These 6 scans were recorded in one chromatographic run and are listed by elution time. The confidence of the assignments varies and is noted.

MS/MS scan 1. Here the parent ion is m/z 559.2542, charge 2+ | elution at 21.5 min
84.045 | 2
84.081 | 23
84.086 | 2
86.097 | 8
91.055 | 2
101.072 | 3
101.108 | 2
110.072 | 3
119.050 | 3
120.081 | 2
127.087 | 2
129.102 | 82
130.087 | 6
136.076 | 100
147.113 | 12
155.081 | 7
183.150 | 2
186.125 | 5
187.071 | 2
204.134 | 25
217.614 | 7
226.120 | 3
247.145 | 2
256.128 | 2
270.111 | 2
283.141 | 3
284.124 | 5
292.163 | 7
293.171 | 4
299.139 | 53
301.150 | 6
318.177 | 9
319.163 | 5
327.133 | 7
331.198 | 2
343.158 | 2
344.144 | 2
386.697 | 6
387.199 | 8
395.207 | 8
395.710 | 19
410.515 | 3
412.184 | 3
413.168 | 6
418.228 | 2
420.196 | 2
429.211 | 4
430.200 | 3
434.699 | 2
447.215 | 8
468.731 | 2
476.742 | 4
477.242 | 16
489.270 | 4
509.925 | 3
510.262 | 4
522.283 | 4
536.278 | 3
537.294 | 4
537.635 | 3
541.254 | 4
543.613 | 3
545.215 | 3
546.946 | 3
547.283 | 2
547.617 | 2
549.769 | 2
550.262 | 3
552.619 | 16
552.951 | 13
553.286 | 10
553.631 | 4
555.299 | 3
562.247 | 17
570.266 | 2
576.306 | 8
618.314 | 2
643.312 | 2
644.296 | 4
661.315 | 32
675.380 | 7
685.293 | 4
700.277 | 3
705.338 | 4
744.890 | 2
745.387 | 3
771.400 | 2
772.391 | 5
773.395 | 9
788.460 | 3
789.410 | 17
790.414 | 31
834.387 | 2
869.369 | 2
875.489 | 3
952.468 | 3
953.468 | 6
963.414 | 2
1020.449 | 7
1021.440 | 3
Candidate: PGEESEAVDGK [90%]
Modifications: none | Error: +0.3 ppm | Share of listed intensity explained: 28% | Bonds covered: 10 of 10 | Protein match: HECT domain E3 ubiquitin protein ligase 4 (Hectd4, E9Q2E4) | Observed mass: 1116.494 Da | Termini: one end was not made by the enzyme | Residues whose order the peaks leave open: none
Annotation: y1 147.11 | y2 204.13 | y3 319.16 | y4 418.23 | y5 489.27 | y6 618.31 | y7 705.34 | y8 834.39 | y9 963.41 | y10 1020.45 | b2 155.08 | b3 284.12 | b4 413.17 | b7 700.28 | y1-H2O 129.10 | y1-NH3 130.09 | y2-H2O 186.13 | y3-H2O 301.15 | a2 127.09 | a3 256.13 | E-H2O immonium 84.05 | K-NH3 immonium 84.08 | K immonium 101.11

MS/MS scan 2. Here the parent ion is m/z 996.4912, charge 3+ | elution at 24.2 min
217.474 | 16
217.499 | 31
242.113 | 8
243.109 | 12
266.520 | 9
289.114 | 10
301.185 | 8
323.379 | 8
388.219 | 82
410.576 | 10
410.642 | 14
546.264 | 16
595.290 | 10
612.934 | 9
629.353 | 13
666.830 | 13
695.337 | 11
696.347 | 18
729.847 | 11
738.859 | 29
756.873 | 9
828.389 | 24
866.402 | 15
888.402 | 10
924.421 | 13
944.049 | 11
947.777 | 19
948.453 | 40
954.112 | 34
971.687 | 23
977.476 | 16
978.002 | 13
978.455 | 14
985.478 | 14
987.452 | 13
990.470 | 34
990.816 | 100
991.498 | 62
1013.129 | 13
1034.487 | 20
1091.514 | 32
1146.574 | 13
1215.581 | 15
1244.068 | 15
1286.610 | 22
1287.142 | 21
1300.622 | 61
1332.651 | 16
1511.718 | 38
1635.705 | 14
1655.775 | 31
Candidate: GPSGERGAPGPAGP[+15.9949]KGSP[+15.9949]GEAGRP[+15.9949]GEAGLP[+15.9949]GAK [40%]; alternatively another sequence or form [60%]
Observed mass: 2986.452 Da
Annotation: y4 388.22 | y7 629.35 | y16 1511.72 | y18 1655.78 | y18 2+ 828.39 | y21 2+ 977.48 | b3 242.11 | b10 866.40 | b12 1034.49 | b13 1091.51 | b13 2+ 546.26 | b15 1332.65 | b15 2+ 666.83 | b16 2+ 695.34 | b17 2+ 738.86 | b20 2+ 888.40 | b27 2+ 1215.58 | b28 2+ 1244.07 | b29 2+ 1300.62 | b17-H2O 2+ 729.85 | precursor-H2O 3+ 990.47 | precursor-NH3 3+ 990.82

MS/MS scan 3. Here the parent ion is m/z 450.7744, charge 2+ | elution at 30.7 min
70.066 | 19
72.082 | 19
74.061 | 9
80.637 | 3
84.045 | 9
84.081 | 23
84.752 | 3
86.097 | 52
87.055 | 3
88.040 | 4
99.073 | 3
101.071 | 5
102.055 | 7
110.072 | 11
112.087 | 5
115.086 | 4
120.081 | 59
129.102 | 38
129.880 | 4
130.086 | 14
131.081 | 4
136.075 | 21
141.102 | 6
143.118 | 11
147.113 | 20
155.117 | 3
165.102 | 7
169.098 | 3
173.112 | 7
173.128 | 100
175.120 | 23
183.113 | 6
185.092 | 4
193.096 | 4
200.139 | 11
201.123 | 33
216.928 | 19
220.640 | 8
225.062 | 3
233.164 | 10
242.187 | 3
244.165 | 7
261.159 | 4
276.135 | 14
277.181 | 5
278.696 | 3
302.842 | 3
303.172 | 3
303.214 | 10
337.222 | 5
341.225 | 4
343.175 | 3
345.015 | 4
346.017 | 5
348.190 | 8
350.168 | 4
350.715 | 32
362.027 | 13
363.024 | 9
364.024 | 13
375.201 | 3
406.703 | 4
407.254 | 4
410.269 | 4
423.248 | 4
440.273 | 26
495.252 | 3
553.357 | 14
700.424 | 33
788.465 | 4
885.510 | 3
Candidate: SIFIHKR [99%]
Modifications: none | Error: +0.1 ppm | Share of listed intensity explained: 54% | Bonds covered: 6 of 6 | Protein match: HECT domain E3 ubiquitin protein ligase 4 (Hectd4, E9Q2E4) | Observed mass: 899.534 Da | Termini: one end was not made by the enzyme | Residues whose order the peaks leave open: none
Annotation: y1 175.12 | y2 303.21 | y3 440.27 | y4 553.36 | y4 2+ 277.18 | y5 700.42 | y5 2+ 350.72 | y6 2+ 407.25 | b2 201.12 | b3 348.19 | y3-NH3 423.25 | b2-H2O 183.11 | a2 173.13 | internal IF-CO 233.16 | internal IF 261.16 | K-NH3 immonium 84.08 | L/I immonium 86.10 | H immonium 110.07 | R-NH3 immonium 112.09 | F immonium 120.08

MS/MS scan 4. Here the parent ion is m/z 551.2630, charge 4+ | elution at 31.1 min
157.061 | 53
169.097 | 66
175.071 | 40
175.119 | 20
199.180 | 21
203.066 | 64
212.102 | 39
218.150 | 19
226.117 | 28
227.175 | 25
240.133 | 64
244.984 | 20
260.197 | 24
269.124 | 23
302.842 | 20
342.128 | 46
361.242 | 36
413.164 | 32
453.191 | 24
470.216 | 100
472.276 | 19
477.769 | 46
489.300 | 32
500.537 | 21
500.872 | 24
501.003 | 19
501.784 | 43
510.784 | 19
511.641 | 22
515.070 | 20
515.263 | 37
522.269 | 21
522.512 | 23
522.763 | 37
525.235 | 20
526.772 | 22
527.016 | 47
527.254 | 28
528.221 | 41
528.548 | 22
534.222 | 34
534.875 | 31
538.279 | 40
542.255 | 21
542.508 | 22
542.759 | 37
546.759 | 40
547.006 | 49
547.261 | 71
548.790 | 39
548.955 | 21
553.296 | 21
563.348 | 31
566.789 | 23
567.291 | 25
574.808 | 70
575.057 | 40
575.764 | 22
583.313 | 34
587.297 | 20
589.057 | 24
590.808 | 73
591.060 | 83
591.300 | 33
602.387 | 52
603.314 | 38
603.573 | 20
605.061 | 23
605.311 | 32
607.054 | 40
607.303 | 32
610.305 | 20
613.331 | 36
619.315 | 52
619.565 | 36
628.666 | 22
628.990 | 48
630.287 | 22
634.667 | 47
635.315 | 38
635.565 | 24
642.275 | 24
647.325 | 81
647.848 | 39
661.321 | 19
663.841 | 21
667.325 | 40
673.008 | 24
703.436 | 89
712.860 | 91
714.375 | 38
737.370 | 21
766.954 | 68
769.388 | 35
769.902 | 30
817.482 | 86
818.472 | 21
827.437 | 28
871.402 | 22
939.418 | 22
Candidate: SDSHSRSLS[+79.9663]PNHNTLQTLK [35%]; alternatively SDSHS[+79.9663]RSLSPNHNTLQTLK [20%]; alternatively SDSHSRS[+79.9663]LSPNHNTLQTLK [20%]; alternatively SDS[+79.9663]HSRSLSPNHNTLQTLK [10%]
Protein match: E3 ubiquitin-protein ligase MYCBP2 (Mycbp2, Q7TPH6) | Observed mass: 2201.023 Da
Annotation under the best match: y2 260.20 | y3 361.24 | y4 489.30 | y5 602.39 | y6 703.44 | y7 817.48 | y8 2+ 477.77 | y10 2+ 583.31 | y17 3+ 667.33 | b2 203.07 | b13 3+ 500.54 | b14 3+ 534.22 | y4-NH3 472.28 | y10-NH3 2+ 574.81 | b9-H3PO4 939.42 | b9-H3PO4 2+ 470.22 | b11-H3PO4 2+ 575.76 | a2 175.07 | precursor-H3PO4 4+ 526.77 | precursor-H2O 4+ 546.76 | precursor-NH3 4+ 547.01 | b13 3+ 13C 500.87 | precursor-NH3 4+ 13C 547.26

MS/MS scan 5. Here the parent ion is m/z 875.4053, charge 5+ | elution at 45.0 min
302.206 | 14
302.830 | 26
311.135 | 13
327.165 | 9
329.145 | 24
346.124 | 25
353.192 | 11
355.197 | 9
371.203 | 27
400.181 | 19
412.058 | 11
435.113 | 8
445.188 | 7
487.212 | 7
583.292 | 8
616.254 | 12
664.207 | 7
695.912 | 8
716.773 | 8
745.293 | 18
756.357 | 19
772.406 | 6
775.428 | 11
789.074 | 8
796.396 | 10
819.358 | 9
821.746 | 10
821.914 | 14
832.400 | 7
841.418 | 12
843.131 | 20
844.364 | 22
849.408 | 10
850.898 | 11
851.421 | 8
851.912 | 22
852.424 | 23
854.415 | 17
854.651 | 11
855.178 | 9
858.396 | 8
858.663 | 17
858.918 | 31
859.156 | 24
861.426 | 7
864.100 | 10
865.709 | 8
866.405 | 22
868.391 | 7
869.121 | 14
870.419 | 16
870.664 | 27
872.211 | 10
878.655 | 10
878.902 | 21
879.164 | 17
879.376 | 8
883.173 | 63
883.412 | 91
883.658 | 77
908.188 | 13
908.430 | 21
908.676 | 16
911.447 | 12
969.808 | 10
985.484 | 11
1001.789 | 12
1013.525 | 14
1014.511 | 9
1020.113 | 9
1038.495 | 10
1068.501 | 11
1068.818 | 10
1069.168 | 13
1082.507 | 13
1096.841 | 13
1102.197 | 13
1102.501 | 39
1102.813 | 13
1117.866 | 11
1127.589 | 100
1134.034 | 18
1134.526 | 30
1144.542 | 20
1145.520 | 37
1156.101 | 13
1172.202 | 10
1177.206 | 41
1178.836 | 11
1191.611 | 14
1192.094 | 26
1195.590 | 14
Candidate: unassigned
Observed mass: 4371.990 Da

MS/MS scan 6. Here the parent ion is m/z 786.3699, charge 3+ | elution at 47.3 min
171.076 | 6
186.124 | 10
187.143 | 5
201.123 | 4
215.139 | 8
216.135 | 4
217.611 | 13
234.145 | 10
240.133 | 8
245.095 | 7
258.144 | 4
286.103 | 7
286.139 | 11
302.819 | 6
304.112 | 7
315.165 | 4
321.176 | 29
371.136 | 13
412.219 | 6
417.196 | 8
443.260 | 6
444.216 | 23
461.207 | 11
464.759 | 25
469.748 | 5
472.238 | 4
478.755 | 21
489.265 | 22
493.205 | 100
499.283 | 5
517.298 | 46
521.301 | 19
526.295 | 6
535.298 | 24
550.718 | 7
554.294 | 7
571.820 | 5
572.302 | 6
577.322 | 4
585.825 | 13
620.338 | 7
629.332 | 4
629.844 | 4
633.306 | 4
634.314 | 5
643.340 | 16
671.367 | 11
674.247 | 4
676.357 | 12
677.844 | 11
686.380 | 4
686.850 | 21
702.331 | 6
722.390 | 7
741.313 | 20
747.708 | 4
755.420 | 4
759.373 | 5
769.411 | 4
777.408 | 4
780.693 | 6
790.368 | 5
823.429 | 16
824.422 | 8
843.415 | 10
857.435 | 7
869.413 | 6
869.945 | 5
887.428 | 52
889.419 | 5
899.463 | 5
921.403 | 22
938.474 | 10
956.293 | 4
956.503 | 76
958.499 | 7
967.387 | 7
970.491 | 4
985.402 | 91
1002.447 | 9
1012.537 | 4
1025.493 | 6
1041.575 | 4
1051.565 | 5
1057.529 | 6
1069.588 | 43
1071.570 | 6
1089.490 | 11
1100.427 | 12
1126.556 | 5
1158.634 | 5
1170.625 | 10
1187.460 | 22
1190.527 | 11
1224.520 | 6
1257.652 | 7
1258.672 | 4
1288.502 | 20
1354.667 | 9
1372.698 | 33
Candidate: GKEKEVDGLLTSDPM[+15.9949]GS[+79.9663]PVSSK [90%]; alternatively GKEKEVDGLLTSDP[+15.9949]MGS[+79.9663]PVSSK [5%]
Modifications: oxidation on M15 and phosphorylation on S17 | Error: +0.4 ppm | Share of listed intensity explained: 76% | Bonds covered: 15 of 21 | Protein match: Ataxin-2-like protein (Atxn2l, Q7TQH0) | Observed mass: 2356.088 Da | Residues whose order the peaks leave open: G1-K2, D7-G8, P14-M15, G16-S17, P18-V19, S21-K22
Annotation under the best match: y2 234.15 | y3 321.18 | y5 517.30 | y7 741.31 | y9 985.40 | y9 2+ 493.21 | y10 1100.43 | y10 2+ 550.72 | y11 1187.46 | y12 1288.50 | b2 186.12 | b3 315.17 | b4 443.26 | b5 572.30 | b6 671.37 | b8 843.42 | b9 956.50 | b9 2+ 478.76 | b10 1069.59 | b10 2+ 535.30 | b11 1170.63 | b11 2+ 585.83 | b12 1257.65 | b12 2+ 629.33 | b13 1372.70 | b13 2+ 686.85 | y2-H2O 216.14 | y5-H2O 499.28 | y7-H3PO4 643.34 | y8-H3PO4 790.37 | y9-H3PO4 887.43 | y9-CH4SO 921.40 | y9-H2O 967.39 | y9-H3PO4 2+ 444.22 | y9-CH4SO 2+ 461.21 | y10-H3PO4 1002.45 | y11-H3PO4 1089.49 | y12-H3PO4 1190.53 | b5-H2O 554.29 | b9-H2O 2+ 469.75 | b10-H2O 1051.57 | b10-H2O 2+ 526.30 | b12-H2O 2+ 620.34 | b13-H2O 1354.67 | b13-H2O 2+ 677.84 | precursor-NH3 3+ 780.69 | internal LT-CO 187.14 | internal LT 215.14 | internal KE-H2O 240.13 | internal PM[+15.9949] 245.10 | internal KE 258.14 | internal TSD-H2O 286.10 | internal DGL 286.14 | internal TSD 304.11 | internal LTSD 417.20 | internal KEVD 472.24

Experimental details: The biological material was derived from Mus musculus. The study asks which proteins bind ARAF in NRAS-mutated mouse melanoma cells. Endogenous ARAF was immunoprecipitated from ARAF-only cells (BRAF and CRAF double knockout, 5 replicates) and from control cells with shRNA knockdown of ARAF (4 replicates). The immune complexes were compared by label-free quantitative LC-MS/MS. Sample conditions: strain: NRAS-mutated mouse melanoma cells; material: cultured melanoma cells; medium: HAM F-12 with 10% fetal bovine serum; extract: anti-ARAF immunoprecipitation, on-bead tryptic digest. The proteins were cleaved with trypsin. The fragmentation method was HCD, and the measurements were made on Q Exactive HF-X.